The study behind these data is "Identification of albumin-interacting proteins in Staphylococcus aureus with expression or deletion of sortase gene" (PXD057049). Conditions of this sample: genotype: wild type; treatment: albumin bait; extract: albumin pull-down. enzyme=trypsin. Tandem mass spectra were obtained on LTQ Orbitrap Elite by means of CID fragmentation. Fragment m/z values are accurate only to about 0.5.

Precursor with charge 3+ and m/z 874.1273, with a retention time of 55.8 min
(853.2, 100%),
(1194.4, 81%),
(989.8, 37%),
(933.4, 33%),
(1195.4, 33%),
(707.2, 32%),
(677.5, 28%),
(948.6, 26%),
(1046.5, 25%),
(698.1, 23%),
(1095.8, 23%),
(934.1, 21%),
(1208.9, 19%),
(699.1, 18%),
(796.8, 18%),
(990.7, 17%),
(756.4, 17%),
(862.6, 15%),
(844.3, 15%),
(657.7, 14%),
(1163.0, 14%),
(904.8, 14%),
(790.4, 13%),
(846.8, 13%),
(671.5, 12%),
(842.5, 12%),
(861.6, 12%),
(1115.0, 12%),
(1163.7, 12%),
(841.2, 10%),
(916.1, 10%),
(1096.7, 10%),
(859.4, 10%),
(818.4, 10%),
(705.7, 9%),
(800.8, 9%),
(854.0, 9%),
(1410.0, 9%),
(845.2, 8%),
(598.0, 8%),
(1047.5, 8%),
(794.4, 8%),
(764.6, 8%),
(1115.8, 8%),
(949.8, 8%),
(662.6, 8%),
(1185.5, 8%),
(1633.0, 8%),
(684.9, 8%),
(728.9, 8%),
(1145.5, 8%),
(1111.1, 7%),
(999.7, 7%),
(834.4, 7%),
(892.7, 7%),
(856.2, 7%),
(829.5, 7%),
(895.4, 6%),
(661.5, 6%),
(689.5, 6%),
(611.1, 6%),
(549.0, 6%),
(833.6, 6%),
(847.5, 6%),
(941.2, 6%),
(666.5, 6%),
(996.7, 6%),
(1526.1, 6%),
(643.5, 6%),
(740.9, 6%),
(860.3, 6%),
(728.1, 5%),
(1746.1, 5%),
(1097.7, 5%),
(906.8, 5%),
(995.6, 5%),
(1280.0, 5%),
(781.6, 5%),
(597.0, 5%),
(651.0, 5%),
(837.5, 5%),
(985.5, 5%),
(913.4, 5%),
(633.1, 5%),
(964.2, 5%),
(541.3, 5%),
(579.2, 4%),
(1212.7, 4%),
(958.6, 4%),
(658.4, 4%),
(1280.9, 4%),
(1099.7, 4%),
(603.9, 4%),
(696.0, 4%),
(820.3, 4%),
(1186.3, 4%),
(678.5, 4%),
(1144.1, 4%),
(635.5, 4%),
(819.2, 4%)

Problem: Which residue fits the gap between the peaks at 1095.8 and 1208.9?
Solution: The match is leucine or isoleucine (L/I): gap 113.1, residue mass 113.1.

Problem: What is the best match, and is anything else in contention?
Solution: SM(ox)TGHLLGATGGIEAIFSALSIKDSK (0.98)

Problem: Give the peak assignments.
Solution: y6 at 677.5, y8 +AL at 861.6, y9 +S at 948.6, y10 +F at 1095.8, y11 +I at 1208.9, y16++ at 818.4, y18++ +AT at 904.8, y19++ +G at 933.4, y20++ +L at 989.8, y21++ +L at 1046.5, y22++ +H at 1115.0, b6 at 643.5, b7 +L at 756.4, b10 +GAT at 985.5, b12 +GG at 1099.7, b13 +I at 1212.7, b14++ +E at 671.5, b15++ +A at 707.2, b19++ at 916.1, b24++ at 1194.4, b14-H2O++ at 662.6, b15-H2O++ or y21+++ at 698.1, y6 isotope at 678.5, y9 isotope at 949.8, y10 isotope at 1096.7

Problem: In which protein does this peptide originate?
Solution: 3-oxoacyl-[acyl-carrier-protein] synthase 2 (fabF, Q5TKS0), residues 330 to 355 (other genes whose proteins hold it: 2).

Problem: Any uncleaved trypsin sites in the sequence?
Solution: Missed sites: 1, after K23.

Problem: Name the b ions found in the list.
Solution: b6, b7, b10, b12, b13, b14, b15, b19 and b24.